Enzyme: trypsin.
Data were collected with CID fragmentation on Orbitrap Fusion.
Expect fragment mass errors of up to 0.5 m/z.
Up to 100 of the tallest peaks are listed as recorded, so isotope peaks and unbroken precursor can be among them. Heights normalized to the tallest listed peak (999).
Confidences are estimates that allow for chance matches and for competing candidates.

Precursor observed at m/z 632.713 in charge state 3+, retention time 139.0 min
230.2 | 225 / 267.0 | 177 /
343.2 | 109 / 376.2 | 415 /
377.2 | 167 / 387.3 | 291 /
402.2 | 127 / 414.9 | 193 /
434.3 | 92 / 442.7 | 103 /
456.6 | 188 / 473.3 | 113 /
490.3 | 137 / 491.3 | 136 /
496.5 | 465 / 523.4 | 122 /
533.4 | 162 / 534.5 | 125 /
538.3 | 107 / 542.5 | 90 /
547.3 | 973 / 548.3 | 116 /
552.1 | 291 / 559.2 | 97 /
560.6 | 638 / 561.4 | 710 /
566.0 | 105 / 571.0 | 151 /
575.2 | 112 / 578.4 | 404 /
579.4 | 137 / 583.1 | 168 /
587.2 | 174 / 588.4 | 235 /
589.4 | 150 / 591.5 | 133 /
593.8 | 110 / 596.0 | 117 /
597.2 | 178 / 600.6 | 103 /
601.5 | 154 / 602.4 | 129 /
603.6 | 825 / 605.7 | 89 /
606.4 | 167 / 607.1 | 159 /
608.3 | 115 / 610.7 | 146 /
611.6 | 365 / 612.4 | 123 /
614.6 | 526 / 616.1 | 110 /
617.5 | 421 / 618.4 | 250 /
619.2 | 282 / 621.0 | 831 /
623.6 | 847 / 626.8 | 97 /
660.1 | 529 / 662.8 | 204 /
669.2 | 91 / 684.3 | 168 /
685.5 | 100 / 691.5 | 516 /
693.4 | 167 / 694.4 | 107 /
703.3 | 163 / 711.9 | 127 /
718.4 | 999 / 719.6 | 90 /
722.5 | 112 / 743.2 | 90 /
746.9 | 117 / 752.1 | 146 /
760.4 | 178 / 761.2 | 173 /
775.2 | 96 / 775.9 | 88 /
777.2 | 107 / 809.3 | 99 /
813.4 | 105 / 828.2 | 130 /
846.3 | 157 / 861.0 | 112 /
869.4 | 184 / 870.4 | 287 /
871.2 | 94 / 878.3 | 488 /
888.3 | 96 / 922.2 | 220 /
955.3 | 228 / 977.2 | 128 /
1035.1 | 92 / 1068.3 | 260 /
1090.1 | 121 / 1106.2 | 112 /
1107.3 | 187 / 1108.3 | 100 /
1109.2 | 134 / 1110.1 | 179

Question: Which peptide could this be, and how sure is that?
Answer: [TMT6plex]-IILDEAALHLSDK[TMT6plex] - 99%

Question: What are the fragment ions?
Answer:
376.2,y1
578.4,y3
691.5,y4
542.5,y8²⁺
607.1,y9²⁺
343.2,b1
684.3,b4
813.4,b5
603.6,b9²⁺
660.1,b10²⁺
703.3,b11²⁺
579.4,y3 M+1

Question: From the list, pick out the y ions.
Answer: y1, y3, y4, y8 and y9.

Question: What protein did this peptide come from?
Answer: Autophagy-related protein 2 homolog B (ATG2B, Q96BY7), residues 1282 to 1294.

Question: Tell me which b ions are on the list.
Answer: b1, b4, b5, b9, b10 and b11.

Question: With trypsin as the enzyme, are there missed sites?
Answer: No missed sites.